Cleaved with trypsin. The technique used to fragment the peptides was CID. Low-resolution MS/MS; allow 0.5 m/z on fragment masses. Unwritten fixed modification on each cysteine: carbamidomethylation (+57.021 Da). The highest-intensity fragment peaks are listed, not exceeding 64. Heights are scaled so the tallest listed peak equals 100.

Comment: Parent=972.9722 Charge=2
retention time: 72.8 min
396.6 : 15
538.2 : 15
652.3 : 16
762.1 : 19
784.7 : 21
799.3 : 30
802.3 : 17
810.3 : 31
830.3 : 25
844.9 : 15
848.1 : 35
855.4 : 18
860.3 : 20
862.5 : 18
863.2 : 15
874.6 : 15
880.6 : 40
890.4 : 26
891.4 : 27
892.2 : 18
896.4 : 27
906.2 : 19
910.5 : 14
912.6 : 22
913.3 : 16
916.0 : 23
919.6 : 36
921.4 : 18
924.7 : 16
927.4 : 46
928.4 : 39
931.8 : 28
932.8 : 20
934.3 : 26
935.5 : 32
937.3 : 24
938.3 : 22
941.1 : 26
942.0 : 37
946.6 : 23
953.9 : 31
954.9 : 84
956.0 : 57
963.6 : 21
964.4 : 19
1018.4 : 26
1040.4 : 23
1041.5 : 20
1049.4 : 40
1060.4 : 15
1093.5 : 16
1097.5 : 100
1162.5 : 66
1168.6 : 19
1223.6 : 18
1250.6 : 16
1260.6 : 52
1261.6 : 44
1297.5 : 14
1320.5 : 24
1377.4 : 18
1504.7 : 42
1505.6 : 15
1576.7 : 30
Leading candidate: GQALADEYGIQFFEASAK (secure, 99%)
Mods: none | Elemental formula: C88H129N21O29 | Mass error: +1.7 ppm | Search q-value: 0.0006
Peak assignments: b6-H2O 538.2, y6 652.3, y7 799.3, b8-H2O 830.3, y15++ 844.9, b8 848.1, y16++ 880.6, y8 927.4, b10 1018.4, y9 1040.4, y10 1097.5, y11 1260.6, y11 isotope 1261.6, y13 1504.7, y13 isotope 1505.6